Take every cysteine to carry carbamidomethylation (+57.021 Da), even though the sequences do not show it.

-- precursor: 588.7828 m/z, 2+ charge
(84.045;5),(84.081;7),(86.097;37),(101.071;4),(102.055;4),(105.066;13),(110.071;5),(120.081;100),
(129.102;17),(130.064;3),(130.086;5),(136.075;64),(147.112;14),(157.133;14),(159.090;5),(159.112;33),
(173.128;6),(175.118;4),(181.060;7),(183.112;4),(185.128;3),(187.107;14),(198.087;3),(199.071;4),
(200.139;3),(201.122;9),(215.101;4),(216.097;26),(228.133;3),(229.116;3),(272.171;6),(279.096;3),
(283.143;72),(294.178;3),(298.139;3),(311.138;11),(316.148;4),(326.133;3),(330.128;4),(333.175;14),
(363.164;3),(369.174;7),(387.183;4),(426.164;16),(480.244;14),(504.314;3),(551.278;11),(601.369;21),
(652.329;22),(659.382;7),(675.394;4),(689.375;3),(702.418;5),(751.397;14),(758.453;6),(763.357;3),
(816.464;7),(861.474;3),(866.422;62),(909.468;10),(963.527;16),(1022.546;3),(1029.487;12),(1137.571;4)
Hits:
* FYDVTAFGEK | almost certain, 99%
PTMs: none
Molecular formula: C56H77N11O17
Monoisotopic mass: 1175.5499 Da
Precursor mass error: +1.0 ppm
Backbone bonds with an ion: 8 of 9
From protein: Cytoplasmic aconitate hydratase (A0A7M7TAC9)
Protein positions: 23-32
Observed mass: 1175.551 Da
Order not fixed by the main ion series: G8-E9
Identified fragments: 147.112 -> y1; 333.175 -> y3; 480.244 -> y4; 551.278 -> y5; 652.329 -> y6; 751.397 -> y7; 866.422 -> y8; 1029.487 -> y9; 311.138 -> b2; 426.164 -> b3; 129.102 -> y1-H2O; 130.086 -> y1-NH3; 316.148 -> y3-NH3; 283.143 -> a2; 173.128 -> internal VT-CO; 183.112 -> internal VT-H2O; 187.107 -> internal DV-CO; 201.122 -> internal VT; 215.101 -> internal DV; 279.096 -> internal YD; 387.183 -> internal DVTA; 84.045 -> immonium E-H2O; 84.081 -> immonium K-NH3; 102.055 -> immonium E; 120.081 -> immonium F; 136.075 -> immonium Y

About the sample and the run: Material from Nasonia vitripennis was analysed. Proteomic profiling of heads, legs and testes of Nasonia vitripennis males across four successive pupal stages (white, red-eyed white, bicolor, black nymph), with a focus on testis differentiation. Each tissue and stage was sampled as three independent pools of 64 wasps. Protein cleavage by trypsin. Instrument of acquisition: Q Exactive HF.